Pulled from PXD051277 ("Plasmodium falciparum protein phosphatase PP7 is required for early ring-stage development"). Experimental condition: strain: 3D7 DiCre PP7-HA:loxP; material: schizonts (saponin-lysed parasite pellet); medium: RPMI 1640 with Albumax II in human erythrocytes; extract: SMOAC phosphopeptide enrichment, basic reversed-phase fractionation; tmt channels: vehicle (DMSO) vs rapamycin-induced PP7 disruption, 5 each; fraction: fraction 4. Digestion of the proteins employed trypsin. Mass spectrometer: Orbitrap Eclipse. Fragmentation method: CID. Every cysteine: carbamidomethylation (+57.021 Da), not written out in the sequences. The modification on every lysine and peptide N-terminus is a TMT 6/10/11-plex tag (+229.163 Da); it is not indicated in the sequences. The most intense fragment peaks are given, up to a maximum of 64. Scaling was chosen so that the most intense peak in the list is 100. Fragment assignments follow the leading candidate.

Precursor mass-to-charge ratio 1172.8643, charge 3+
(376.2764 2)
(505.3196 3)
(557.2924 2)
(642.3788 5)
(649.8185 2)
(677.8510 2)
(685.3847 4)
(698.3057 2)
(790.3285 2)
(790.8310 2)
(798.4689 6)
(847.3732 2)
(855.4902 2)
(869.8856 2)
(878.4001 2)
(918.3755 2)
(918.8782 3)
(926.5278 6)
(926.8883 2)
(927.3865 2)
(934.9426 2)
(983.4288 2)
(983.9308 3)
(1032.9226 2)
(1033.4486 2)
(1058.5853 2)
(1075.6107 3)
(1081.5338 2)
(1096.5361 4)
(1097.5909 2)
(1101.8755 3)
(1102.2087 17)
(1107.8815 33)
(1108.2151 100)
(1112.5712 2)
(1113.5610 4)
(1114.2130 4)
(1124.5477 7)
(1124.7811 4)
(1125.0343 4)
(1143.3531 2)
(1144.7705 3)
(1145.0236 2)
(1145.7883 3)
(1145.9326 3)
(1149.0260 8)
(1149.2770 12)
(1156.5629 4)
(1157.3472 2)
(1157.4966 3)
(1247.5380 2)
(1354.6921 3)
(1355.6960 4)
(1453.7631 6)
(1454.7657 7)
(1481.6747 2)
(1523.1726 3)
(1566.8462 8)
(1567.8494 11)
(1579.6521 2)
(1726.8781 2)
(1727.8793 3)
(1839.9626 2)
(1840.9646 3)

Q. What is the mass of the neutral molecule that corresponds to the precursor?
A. The calculation (m/z − 1.00728) × 3 returns 3515.571 Da.

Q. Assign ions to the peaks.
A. 376.2764 y1 +K; 505.3196 y2 +E; 642.3788 y3 +H; 855.4902 y5 +NV; 557.2924 y7 2+ +EE; 698.3057 y9 2+ +S(ph)D; 685.3847 b4; 798.4689 b5 +I; 926.5278 b6 +Q; 1097.5909 b8 +GN; 1354.6921 b10 +QE; 1453.7631 b11 +V; 1566.8462 b12 +I; 1726.8781 b13 +C; 1839.9626 b14 +I; 1579.6521 y11-H3PO4; 790.3285 y11-H3PO4 2+; 926.8883 y13-H3PO4 2+; 983.4288 y14-H3PO4 2+; 790.8310 y11-H3PO4 2+ iso1; 927.3865 y13-H3PO4 2+ iso1; 983.9308 y14-H3PO4 2+ iso1; 1355.6960 b10 iso1; 1454.7657 b11 iso1; 1567.8494 b12 iso1; 1727.8793 b13 iso1; 1840.9646 b14 iso1

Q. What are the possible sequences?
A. NNNIIQGNQEVICIS(ph)DS(ph)DEENVHEK - very strong, 99%

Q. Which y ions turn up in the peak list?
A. y1, y2, y3, y5, y7 and y9.